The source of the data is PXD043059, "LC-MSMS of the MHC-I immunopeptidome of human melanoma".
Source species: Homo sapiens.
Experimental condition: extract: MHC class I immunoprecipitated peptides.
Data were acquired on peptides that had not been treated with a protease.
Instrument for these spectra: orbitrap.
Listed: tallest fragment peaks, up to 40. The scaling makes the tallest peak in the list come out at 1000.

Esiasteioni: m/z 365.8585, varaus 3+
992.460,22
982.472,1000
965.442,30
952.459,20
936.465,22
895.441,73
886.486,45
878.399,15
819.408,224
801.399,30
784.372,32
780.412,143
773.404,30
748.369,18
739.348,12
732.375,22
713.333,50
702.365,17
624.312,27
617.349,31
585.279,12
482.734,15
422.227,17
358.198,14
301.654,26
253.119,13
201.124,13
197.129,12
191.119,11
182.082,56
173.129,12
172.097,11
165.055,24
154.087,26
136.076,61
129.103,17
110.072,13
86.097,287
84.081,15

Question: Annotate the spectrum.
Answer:
- y1+, 182.08
- y2+, 253.12
- y5+, 624.31
- y6+, 780.41
- y7+, 895.44
- y8+, 982.47
- b2+, 201.12
- b6++, 358.20
- b7++, 422.23
- y8-NH3+, 965.44
- y8-H2O++, 482.73
- a2+, 173.13
- imm L/I, 86.10
- imm Y, 136.08

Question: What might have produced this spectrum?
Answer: LSDRSRQAY
Conf.: 99%
Could also be: -

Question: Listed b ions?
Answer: b2, b6 and b7.